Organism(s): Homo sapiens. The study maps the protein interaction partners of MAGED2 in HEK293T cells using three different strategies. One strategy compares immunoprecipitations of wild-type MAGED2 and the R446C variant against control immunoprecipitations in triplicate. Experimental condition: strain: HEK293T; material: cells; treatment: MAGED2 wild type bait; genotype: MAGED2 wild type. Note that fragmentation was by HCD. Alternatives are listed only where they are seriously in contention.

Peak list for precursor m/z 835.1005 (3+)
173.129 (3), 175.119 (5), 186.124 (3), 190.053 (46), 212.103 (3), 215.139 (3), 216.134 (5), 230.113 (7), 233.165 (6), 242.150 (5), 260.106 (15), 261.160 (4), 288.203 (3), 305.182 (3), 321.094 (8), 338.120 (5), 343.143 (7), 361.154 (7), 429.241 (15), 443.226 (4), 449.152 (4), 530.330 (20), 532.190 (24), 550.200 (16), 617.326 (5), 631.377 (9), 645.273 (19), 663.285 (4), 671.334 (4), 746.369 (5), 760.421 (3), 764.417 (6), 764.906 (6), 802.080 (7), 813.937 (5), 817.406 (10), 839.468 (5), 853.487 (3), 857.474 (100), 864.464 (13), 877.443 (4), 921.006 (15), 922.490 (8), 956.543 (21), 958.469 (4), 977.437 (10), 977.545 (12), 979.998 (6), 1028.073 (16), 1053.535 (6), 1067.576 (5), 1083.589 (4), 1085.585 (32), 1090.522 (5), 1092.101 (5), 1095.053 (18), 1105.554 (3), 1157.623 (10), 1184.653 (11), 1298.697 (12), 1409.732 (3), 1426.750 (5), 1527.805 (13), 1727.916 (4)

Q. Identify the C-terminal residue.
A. Lysine, i.e. K.

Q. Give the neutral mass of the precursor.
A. The expression (m/z − 1.00728) × 3 evaluates to 2502.280 Da.

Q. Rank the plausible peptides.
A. (+42.01)-M(+15.99)MQTLLTVTQNVEVPETPKASK (90%); else (+42.01)-MM(+15.99)QTLLTVTQNVEVPETPKASK (5%)

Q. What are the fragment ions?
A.
y3: 305.18
y5: 530.33
y6: 631.38
y7: 760.42
y8: 857.47
y8^2+: 429.24
y9: 956.54
y10: 1085.59
y11: 1184.65
y12: 1298.70
y13: 1426.75
y14: 1527.81
y15^2+: 813.94
y16: 1727.92
y16^2+: 864.46
y17^2+: 921.01
y18^2+: 977.55
y19^2+: 1028.07
y20^2+: 1092.10
y21^2+: 1157.62
b1: 190.05
b2: 321.09
b3: 449.15
b4: 550.20
b5: 663.29
y2-H2O: 216.13
y8-H2O: 839.47
y10-H2O: 1067.58
y13-NH3: 1409.73
y20-NH3^2+: 1083.59
b4-H2O: 532.19
b5-H2O: 645.27
b8-H2O: 958.47
QT-H2O internal: 212.10
TL internal: 215.14
QT internal: 230.11
MQ internal: 260.11
MQT-H2O internal: 343.14
MQT internal: 361.15
VTQN internal: 443.23

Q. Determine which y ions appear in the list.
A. y3, y5, y6, y7, y8, y9, y10, y11, y12, y13, y14, y15, y16, y17, y18, y19, y20 and y21.

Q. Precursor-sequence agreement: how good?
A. The theoretical value, m/z 835.0976, yields a relative error of +3.5 ppm.

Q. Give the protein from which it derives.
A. Melanoma-associated antigen D2 (MAGED2, Q9UNF1), residues 26 to 47.